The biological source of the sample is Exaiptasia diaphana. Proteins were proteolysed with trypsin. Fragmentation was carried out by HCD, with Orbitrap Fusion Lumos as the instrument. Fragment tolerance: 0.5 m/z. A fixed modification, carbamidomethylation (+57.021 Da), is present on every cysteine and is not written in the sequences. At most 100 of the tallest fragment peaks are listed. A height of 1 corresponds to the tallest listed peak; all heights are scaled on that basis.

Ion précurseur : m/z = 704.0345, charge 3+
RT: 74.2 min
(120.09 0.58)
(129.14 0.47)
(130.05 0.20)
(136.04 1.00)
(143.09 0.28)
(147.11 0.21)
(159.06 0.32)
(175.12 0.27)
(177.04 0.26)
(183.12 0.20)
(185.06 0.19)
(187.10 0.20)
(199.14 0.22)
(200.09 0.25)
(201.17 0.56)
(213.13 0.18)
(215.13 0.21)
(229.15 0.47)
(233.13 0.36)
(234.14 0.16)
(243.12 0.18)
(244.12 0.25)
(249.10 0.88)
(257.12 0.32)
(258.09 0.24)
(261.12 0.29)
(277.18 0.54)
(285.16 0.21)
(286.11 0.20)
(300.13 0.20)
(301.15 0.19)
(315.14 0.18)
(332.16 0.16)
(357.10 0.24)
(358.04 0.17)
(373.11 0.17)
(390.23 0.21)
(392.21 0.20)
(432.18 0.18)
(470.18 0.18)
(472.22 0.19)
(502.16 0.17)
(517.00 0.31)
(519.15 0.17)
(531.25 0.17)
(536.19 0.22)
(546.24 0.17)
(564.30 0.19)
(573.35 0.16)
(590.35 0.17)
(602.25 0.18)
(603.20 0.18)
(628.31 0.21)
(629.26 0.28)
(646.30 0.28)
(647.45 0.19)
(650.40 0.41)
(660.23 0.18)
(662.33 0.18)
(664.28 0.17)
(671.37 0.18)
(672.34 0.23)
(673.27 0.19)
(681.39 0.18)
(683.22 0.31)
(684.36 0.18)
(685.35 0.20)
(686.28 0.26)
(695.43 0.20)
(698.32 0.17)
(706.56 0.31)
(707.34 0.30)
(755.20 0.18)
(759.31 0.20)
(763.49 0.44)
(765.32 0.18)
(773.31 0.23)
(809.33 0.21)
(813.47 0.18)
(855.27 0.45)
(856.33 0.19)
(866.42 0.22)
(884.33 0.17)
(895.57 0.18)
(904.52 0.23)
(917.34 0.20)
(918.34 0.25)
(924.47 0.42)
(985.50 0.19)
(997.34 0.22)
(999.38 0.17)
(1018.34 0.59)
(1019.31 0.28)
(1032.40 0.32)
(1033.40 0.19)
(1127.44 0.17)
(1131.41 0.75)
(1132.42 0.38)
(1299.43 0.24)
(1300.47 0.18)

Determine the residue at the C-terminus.
R (arginine).

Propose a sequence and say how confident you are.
{"LDAGEVIIGDGGFTYGLEKR": 0.99}

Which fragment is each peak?
175.12 is y1, 432.18 is y3, 602.25 is y5, 765.32 is y6, 866.42 is y7, 1127.44 is y10, 564.30 is y10(2+), 650.40 is y12(2+), 763.49 is y14(2+), 999.38 is y19(2+), 229.15 is b2, 300.13 is b3, 357.10 is b4, 904.52 is b18(2+), 285.16 is y2-H2O, 201.17 is a2, 120.09 is imm. F, 136.04 is imm. Y

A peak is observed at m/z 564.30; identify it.
m/z 564.30 is due to y10(2+), that is, the last 10 residues (GGFTYGLEKR), charge 2+.

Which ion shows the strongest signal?
The peak at m/z 136.04 comes from imm. Y, that is, the immonium ion of tyrosine.